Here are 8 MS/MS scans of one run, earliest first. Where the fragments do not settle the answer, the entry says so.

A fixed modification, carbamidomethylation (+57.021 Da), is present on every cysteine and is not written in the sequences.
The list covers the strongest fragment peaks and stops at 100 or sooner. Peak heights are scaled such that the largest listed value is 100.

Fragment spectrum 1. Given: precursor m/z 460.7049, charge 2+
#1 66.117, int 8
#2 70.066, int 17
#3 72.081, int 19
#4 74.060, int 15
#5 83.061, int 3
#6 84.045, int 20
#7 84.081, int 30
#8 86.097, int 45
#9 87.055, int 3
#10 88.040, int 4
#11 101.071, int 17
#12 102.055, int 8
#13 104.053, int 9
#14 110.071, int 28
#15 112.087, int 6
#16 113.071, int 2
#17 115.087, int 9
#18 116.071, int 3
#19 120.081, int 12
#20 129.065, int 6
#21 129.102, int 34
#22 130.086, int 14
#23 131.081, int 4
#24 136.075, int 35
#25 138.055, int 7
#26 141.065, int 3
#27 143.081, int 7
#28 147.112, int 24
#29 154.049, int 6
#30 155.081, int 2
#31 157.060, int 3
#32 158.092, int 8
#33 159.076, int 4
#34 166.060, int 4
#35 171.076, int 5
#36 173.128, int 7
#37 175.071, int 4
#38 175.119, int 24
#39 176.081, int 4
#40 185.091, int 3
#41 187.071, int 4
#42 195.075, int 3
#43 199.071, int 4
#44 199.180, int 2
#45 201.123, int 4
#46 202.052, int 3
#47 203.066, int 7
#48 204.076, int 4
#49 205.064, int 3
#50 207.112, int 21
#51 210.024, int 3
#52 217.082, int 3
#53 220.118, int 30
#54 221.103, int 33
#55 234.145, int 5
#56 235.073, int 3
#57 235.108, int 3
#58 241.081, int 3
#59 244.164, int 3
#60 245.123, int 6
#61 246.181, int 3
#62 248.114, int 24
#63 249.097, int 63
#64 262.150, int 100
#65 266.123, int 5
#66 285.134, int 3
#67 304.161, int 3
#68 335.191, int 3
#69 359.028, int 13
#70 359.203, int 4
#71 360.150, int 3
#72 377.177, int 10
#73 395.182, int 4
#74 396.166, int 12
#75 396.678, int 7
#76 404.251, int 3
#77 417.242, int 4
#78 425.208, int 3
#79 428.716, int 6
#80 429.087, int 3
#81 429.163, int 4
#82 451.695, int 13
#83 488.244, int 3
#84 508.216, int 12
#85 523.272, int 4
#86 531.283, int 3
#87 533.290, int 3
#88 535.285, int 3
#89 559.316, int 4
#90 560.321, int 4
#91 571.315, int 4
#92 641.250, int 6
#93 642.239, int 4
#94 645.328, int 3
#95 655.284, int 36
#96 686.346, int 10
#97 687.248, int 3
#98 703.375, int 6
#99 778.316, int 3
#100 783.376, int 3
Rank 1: QHFMDSR (0.99)
What each peak is:
- 84.045: imm(Q-NH3)
- 88.040: imm(D)
- 101.071: a(1)
- 104.053: imm(M)
- 110.071: imm(H)
- 112.087: imm(R-NH3)
- 120.081: imm(F)
- 158.092: y(1)-NH3
- 175.119: y(1)
- 245.123: y(2)-NH3
- 248.114: b(2)-H2O
- 249.097: b(2)-NH3
- 262.150: y(2)
- 266.123: b(2)
- 360.150: y(3)-NH3
- 377.177: y(3)
- 395.182: b(3)-H2O
- 396.166: b(3)-NH3
- 396.678: y(6) 2+
- 451.695: p-H2O 2+
- 508.216: y(4)
- 641.250: b(5)-H2O
- 655.284: y(5)

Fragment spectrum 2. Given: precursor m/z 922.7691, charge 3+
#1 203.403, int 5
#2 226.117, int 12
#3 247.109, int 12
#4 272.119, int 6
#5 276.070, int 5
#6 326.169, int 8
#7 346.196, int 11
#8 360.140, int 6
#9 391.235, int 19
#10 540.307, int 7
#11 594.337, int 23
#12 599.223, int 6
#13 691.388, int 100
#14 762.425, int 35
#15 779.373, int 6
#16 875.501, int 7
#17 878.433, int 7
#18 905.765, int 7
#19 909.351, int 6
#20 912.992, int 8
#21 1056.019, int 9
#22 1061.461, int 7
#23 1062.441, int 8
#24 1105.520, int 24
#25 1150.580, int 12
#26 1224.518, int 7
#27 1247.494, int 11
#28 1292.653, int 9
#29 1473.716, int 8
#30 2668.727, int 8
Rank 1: QNSHFSTM[Oxidation]EWPIDGGTSLAPPPPQR (0.60) / another sequence or form (0.40)
What each peak is:
- 226.117: int. PQ
- 326.169: int. PID
- 346.196: y(6) 2+
- 594.337: y(5)
- 691.388: y(6)
- 762.425: y(7)
- 875.501: y(8)
- 1247.494: b(10)-NH3
- 1292.653: y(13)

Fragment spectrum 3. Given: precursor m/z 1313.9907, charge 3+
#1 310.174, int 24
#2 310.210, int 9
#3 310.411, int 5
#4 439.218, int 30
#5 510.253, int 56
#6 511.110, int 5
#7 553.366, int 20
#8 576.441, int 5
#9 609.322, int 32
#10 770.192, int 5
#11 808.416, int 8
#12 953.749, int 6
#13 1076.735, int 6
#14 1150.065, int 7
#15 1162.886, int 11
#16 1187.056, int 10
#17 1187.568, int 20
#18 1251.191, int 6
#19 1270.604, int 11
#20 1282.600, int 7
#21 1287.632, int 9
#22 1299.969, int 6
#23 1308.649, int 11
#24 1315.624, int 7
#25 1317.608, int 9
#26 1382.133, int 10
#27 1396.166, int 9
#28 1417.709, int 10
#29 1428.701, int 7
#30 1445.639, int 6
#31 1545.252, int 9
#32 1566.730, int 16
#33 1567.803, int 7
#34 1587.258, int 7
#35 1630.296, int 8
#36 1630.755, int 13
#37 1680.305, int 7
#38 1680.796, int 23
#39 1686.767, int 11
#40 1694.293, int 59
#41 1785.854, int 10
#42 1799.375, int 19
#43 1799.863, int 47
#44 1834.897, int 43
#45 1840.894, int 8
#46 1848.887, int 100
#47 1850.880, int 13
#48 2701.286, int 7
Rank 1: [Gln->pyro-Glu]-QVVEAVQAPVQERPEAEEERDSLGPEQTSSQPLVPK (0.90)
What each peak is:
- 310.174: b(3)
- 310.210: int. PLV
- 439.218: b(4)
- 510.253: b(5)
- 553.366: y(5)
- 609.322: b(6)
- 808.416: b(8)
- 1187.056: b(21) 2+
- 1315.624: b(24) 2+
- 1396.166: y(25)-NH3 2+
- 1417.709: b(13)
- 1428.701: b(26) 2+
- 1567.803: y(15)
- 1630.296: b(30) 2+
- 1694.293: b(31) 2+
- 1799.375: b(33) 2+
- 1799.863: b(33) 2+ isotope
- 1848.887: b(34) 2+

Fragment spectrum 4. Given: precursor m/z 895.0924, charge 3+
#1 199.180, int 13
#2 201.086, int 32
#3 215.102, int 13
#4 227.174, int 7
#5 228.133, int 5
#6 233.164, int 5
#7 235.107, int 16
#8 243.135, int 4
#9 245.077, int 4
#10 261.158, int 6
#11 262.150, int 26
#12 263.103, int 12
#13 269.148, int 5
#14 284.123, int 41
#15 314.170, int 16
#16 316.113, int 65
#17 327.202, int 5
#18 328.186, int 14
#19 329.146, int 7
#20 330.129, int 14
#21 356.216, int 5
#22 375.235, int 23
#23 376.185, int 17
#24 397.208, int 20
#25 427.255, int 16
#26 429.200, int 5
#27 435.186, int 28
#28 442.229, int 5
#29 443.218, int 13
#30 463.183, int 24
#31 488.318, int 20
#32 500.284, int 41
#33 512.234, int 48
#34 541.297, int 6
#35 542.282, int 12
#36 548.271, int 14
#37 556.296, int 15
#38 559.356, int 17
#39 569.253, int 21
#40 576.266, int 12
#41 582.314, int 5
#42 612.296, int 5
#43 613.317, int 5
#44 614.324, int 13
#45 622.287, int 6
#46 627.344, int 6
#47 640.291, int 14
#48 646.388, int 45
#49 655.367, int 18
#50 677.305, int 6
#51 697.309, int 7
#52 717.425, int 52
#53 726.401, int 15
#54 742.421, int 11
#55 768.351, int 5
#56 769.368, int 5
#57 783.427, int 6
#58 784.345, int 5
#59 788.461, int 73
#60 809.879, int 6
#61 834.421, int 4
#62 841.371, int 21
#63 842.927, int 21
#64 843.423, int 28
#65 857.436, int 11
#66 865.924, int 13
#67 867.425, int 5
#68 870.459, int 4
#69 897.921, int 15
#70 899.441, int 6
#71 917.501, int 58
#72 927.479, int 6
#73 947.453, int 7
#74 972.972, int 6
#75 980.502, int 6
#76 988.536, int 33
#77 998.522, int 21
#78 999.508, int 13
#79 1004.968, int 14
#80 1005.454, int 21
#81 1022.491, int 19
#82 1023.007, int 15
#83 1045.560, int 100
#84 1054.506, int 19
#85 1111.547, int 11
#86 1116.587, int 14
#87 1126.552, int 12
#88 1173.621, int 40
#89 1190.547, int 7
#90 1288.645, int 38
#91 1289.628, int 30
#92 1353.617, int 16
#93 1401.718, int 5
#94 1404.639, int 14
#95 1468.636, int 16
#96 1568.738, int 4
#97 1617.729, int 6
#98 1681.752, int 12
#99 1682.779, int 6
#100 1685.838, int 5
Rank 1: AEDFIVDVINVDYGM[Oxidation]EDKNPIDR (0.99)
What each peak is:
- 201.086: b(2)
- 314.170: int. VDV
- 316.113: b(3)
- 327.202: int. VIN
- 328.186: int. IVD
- 329.146: int. NVD
- 376.185: int. DFI
- 427.255: int. IVDV
- 435.186: a(4)
- 442.229: int. DVIN
- 463.183: b(4)
- 500.284: y(4)
- 548.271: a(5)
- 576.266: b(5)
- 614.324: y(5)
- 677.305: y(11) 2+
- 742.421: y(6)
- 784.345: y(13) 2+
- 841.371: y(14) 2+
- 857.436: y(7)
- 865.924: y(15)-CH4SO 2+
- 897.921: y(15) 2+
- 947.453: y(16) 2+
- 972.972: y(17)-CH4SO 2+
- 1004.968: y(17) 2+
- 1054.506: y(18) 2+
- 1126.552: y(10)-CH4SO
- 1190.547: y(10)
- 1353.617: y(11)
- 1404.639: y(12)-CH4SO
- 1468.636: y(12)
- 1681.752: y(14)
Likely interfering peptide: LLEEAVAGSGAPGELDGAGAEAASALLSR, charge 3, m/z 894.79; its peaks: b(2) 227.174, y(2) 262.150, b(3) 356.216, y(3) 375.235, y(4) 488.318, b(5) 556.296, y(5) 559.356, y(6) 646.388, b(6) 655.367, y(7) 717.425, b(7) 726.401, b(8) 783.427, y(8) 788.461, b(9) 870.459, y(9) 917.501, b(10) 927.479, y(10) 988.536, y(11) 1045.560, y(13) 1173.621, y(14) 1288.645

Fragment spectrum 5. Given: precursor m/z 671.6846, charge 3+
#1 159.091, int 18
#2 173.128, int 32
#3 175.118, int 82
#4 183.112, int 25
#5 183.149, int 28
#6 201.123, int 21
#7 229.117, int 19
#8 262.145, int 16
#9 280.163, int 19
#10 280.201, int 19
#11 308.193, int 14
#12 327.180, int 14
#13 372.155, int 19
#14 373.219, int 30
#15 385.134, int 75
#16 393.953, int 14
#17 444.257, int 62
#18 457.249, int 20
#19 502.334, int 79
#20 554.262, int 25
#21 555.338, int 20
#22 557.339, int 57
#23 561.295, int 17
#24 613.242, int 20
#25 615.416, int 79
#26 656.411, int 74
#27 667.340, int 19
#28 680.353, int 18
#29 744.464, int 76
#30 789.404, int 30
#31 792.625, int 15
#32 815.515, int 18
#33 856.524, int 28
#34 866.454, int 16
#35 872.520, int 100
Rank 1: LDPGDDISSLQQEITILR (0.90)
What each peak is:
- 175.118: y(1)
- 201.123: a(2)
- 229.117: b(2)
- 385.134: int. DPGD
- 502.334: y(4)
- 557.339: y(9) 2+
- 613.242: b(6)
- 615.416: y(5)
- 744.464: y(6)
- 872.520: y(7)

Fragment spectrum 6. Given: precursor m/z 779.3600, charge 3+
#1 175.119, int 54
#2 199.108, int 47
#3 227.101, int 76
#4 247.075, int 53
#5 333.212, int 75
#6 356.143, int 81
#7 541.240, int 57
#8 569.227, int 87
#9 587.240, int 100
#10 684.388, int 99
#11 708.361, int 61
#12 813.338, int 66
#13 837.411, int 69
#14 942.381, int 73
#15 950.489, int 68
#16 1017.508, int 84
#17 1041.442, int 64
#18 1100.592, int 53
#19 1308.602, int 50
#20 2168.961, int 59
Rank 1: QQDSQPEEVMDVLEM[Oxidation]VESVK (0.90)
What each peak is:
- 199.108: int. PE-CO
- 227.101: int. PE
- 247.075: int. MD
- 333.212: y(3)
- 356.143: int. PEE
- 569.227: b(5)-H2O
- 587.240: b(5)
- 708.361: y(6)
- 813.338: b(7)
- 837.411: y(7)
- 942.381: b(8)
- 950.489: y(8)
- 1041.442: b(9)

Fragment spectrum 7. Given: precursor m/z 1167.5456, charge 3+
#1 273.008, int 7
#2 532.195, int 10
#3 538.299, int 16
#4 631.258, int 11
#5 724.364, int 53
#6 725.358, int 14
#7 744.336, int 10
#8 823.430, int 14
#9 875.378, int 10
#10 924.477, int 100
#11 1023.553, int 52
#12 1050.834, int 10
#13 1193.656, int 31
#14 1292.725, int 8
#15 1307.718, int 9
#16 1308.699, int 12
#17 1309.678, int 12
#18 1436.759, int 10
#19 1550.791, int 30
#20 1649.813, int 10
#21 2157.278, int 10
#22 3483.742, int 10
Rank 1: TDEDAVLMDGLTESDTASVNENGLVTVADYISR (0.90)
What each peak is:
- 532.195: b(5)
- 538.299: y(4)
- 631.258: b(6)
- 724.364: y(6)
- 744.336: b(7)
- 823.430: y(7)
- 875.378: b(8)
- 924.477: y(8)
- 1023.553: y(9)
- 1193.656: y(11)
- 1307.718: y(12)
- 1436.759: y(13)
- 1550.791: y(14)

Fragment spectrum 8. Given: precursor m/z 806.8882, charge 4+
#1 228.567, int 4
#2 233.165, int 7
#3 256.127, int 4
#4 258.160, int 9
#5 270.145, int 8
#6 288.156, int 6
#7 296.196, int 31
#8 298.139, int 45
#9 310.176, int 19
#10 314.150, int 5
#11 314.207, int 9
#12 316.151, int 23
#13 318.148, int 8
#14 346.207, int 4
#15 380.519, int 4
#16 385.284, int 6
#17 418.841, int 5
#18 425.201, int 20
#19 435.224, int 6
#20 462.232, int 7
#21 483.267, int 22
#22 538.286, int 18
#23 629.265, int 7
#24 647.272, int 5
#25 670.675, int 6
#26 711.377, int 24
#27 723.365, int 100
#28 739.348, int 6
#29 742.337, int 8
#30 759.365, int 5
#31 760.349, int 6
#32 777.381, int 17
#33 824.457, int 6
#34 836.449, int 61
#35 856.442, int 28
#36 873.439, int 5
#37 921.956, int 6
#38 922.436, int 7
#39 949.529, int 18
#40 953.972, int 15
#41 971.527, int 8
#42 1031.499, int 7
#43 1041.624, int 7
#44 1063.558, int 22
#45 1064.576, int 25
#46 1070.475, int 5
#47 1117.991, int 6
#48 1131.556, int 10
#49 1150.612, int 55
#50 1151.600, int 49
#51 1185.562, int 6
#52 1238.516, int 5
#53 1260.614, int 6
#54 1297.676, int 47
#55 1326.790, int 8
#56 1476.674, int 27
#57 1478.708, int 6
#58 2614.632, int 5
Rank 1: VTLVAEENPFSMGM[Oxidation]LLSEECFILDHGAAK (0.45) / VTLVAEENPFSM[Oxidation]GMLLSEECFILDHGAAK (0.45)
What each peak is (top candidate):
- 296.196: b(3)-H2O
- 314.207: b(3)
- 318.148: int. GM[Oxidation]L
- 346.207: y(4)
- 483.267: y(5)
- 711.377: y(7)
- 824.457: y(8)
- 856.442: b(8)
- 971.527: y(9)
- 1131.556: y(10)
- 1260.614: y(11)
- 1476.674: y(13)
Likely interfering peptide: DSIFSNLIGQLDYK, charge 2, m/z 806.91; its peaks: y(2) 310.176, b(3) 316.151, y(3) 425.201, y(4) 538.286, y(6) 723.365, b(7) 777.381, y(7) 836.449, y(8) 949.529, y(10) 1150.612, y(11) 1297.676

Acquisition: The biological source of the sample is Mus musculus. Experimental condition: strain: Pkd1 flox/flox; Pax8rtTA; TetOCre; material: primary kidney cell culture; extract: anti-Anks3 immunoprecipitate, 75 kDa gel band. Enzyme: trypsin. The experiment used Q Exactive Plus as its mass spectrometer.